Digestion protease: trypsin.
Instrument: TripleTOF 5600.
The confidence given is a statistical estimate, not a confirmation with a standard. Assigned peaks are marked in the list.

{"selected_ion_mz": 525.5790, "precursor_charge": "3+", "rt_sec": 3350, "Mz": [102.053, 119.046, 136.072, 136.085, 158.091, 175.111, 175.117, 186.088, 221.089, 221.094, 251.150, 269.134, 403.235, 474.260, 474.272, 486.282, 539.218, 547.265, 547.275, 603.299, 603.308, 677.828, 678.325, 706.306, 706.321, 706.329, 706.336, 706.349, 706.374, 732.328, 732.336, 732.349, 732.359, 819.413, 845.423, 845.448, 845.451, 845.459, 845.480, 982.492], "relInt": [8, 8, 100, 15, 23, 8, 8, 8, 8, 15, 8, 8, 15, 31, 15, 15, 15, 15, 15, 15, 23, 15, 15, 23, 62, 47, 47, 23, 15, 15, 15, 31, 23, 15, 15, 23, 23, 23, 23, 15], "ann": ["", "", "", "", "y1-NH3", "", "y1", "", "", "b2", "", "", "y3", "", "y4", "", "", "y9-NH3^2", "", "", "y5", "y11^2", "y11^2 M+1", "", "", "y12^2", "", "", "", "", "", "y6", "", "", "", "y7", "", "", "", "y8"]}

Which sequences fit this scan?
{"YGDEQHLEEALDR": 0.99}

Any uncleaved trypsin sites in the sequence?
None.

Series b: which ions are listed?
b2.